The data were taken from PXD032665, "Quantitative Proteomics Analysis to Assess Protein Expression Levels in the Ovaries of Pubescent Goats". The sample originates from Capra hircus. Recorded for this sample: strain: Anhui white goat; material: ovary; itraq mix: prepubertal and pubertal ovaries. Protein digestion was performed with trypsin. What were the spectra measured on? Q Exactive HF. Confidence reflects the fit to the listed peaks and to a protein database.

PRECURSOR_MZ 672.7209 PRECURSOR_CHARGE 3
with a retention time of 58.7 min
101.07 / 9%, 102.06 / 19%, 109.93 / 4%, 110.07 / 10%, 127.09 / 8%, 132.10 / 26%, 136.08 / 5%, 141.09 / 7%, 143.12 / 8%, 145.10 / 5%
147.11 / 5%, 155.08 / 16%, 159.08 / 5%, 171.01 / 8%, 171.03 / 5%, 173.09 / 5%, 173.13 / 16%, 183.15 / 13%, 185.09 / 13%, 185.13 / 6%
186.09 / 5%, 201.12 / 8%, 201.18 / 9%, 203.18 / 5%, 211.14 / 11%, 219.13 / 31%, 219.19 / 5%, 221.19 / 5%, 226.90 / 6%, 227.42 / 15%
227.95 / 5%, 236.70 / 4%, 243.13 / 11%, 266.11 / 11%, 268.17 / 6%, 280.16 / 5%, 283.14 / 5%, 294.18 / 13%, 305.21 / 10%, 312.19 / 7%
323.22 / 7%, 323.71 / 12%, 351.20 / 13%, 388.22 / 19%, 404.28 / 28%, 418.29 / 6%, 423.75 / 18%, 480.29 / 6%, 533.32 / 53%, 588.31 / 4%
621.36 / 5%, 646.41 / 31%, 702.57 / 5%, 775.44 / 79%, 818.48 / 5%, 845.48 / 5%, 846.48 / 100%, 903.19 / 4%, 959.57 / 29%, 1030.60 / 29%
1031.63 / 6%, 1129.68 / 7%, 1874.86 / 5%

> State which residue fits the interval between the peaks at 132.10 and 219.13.
They sit 87.03 apart, and that matches serine (S) (residue mass 87.03).

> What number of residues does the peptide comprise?
17 residues long.

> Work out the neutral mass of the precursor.
A neutral mass of 2015.141 Da follows from (m/z − 1.00728) × 3.

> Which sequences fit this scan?
(+304.21)-VEIEAIAVQGPLTTASL, almost certain

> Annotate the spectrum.
132.10 [y1], 219.13 [y2], 404.28 [b1], 533.32 [b2], 646.41 [b3], 775.44 [b4], 846.48 [b5], 959.57 [b6], 1030.60 [b7], 1129.68 [b8], 201.12 [y2-H2O], 127.09 [int GP-CO], 145.10 [int TA-CO], 155.08 [int GP], 159.08 [int AS], 173.09 [int TA], 183.15 [int PL-CO], 185.13 [int AI], 186.09 [int QG], 211.14 [int PL], 243.13 [int EI], 101.07 [imm(Q)], 102.06 [imm(E)], 305.21 [tag ion]

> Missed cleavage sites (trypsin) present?
No site was missed.